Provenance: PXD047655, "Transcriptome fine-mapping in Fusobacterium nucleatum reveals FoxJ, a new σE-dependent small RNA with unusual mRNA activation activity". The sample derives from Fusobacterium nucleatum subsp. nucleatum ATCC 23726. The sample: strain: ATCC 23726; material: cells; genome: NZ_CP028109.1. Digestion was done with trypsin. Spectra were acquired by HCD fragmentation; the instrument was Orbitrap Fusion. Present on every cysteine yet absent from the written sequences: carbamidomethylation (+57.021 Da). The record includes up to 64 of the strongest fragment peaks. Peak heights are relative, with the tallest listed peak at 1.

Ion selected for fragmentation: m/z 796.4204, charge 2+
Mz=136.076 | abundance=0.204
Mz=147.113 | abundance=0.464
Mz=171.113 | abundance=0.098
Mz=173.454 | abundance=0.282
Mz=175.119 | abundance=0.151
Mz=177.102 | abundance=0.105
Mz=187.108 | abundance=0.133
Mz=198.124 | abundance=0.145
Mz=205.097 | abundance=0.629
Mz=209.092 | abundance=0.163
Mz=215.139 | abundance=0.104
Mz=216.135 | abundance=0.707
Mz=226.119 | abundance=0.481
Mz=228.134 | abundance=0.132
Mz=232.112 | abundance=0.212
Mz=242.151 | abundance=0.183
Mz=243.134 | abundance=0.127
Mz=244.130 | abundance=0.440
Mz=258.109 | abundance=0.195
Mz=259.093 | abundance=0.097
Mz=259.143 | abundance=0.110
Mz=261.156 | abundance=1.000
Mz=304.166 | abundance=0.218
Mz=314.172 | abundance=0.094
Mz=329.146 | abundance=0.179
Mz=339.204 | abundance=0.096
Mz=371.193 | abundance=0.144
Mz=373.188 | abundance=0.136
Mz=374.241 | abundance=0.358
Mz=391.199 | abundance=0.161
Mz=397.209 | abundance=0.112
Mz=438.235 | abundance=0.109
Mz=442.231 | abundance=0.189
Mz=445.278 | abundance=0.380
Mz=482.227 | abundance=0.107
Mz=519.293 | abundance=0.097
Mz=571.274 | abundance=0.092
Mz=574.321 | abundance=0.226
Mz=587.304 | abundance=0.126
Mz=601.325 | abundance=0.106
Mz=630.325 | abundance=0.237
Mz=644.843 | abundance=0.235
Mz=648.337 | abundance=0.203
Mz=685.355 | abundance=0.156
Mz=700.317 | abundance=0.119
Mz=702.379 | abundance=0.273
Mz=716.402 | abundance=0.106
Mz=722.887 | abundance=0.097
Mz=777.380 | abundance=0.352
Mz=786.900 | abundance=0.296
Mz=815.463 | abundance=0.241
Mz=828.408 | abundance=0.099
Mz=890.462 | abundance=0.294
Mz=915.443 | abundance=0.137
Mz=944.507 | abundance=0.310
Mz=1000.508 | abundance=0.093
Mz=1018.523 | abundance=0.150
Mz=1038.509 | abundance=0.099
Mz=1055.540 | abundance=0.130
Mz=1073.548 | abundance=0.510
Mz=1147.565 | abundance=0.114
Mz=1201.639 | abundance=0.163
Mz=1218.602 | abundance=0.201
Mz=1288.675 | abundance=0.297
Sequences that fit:
* FGVSKEEIQEALNK, very high, 99%
Formula: C70H114N18O24
Precursor mass error: +0.6 ppm
Explained intensity: 77%
Species: Fusobacterium nucleatum
Assigned peaks:
Mz=136.076 | abundance=0.204 | annotation=unassigned
Mz=147.113 | abundance=0.464 | annotation=y1
Mz=171.113 | abundance=0.098 | annotation=unassigned
Mz=173.454 | abundance=0.282 | annotation=unassigned
Mz=175.119 | abundance=0.151 | annotation=unassigned
Mz=177.102 | abundance=0.105 | annotation=a2
Mz=187.108 | abundance=0.133 | annotation=int VS
Mz=198.124 | abundance=0.145 | annotation=int SK-H2O
Mz=205.097 | abundance=0.629 | annotation=b2
Mz=209.092 | abundance=0.163 | annotation=unassigned
Mz=215.139 | abundance=0.104 | annotation=int EI-CO
Mz=216.135 | abundance=0.707 | annotation=int SK
Mz=226.119 | abundance=0.481 | annotation=unassigned
Mz=228.134 | abundance=0.132 | annotation=int LN
Mz=232.112 | abundance=0.212 | annotation=unassigned
Mz=242.151 | abundance=0.183 | annotation=int IQ
Mz=243.134 | abundance=0.127 | annotation=int EI
Mz=244.130 | abundance=0.440 | annotation=y2-NH3
Mz=258.109 | abundance=0.195 | annotation=int QE
Mz=259.093 | abundance=0.097 | annotation=int EE
Mz=259.143 | abundance=0.110 | annotation=unassigned
Mz=261.156 | abundance=1.000 | annotation=y2
Mz=304.166 | abundance=0.218 | annotation=b3
Mz=314.172 | abundance=0.094 | annotation=int EAL
Mz=329.146 | abundance=0.179 | annotation=int QEA
Mz=339.204 | abundance=0.096 | annotation=unassigned
Mz=371.193 | abundance=0.144 | annotation=int EIQ
Mz=373.188 | abundance=0.136 | annotation=b4-H2O
Mz=374.241 | abundance=0.358 | annotation=y3
Mz=391.199 | abundance=0.161 | annotation=b4
Mz=397.209 | abundance=0.112 | annotation=unassigned
Mz=438.235 | abundance=0.109 | annotation=unassigned
Mz=442.231 | abundance=0.189 | annotation=int IQEA
Mz=445.278 | abundance=0.380 | annotation=y4
Mz=482.227 | abundance=0.107 | annotation=unassigned
Mz=519.293 | abundance=0.097 | annotation=b5
Mz=571.274 | abundance=0.092 | annotation=unassigned
Mz=574.321 | abundance=0.226 | annotation=y5
Mz=587.304 | abundance=0.126 | annotation=unassigned
Mz=601.325 | abundance=0.106 | annotation=y10^2+
Mz=630.325 | abundance=0.237 | annotation=b6-H2O
Mz=644.843 | abundance=0.235 | annotation=y11^2+
Mz=648.337 | abundance=0.203 | annotation=b6
Mz=685.355 | abundance=0.156 | annotation=y6-NH3
Mz=700.317 | abundance=0.119 | annotation=unassigned
Mz=702.379 | abundance=0.273 | annotation=y6
Mz=716.402 | abundance=0.106 | annotation=unassigned
Mz=722.887 | abundance=0.097 | annotation=y13^2+
Mz=777.380 | abundance=0.352 | annotation=b7
Mz=786.900 | abundance=0.296 | annotation=unassigned
Mz=815.463 | abundance=0.241 | annotation=y7
Mz=828.408 | abundance=0.099 | annotation=unassigned
Mz=890.462 | abundance=0.294 | annotation=b8
Mz=915.443 | abundance=0.137 | annotation=unassigned
Mz=944.507 | abundance=0.310 | annotation=y8
Mz=1000.508 | abundance=0.093 | annotation=b9-H2O
Mz=1018.523 | abundance=0.150 | annotation=b9
Mz=1038.509 | abundance=0.099 | annotation=unassigned
Mz=1055.540 | abundance=0.130 | annotation=y9-H2O
Mz=1073.548 | abundance=0.510 | annotation=y9
Mz=1147.565 | abundance=0.114 | annotation=b10
Mz=1201.639 | abundance=0.163 | annotation=y10
Mz=1218.602 | abundance=0.201 | annotation=b11
Mz=1288.675 | abundance=0.297 | annotation=y11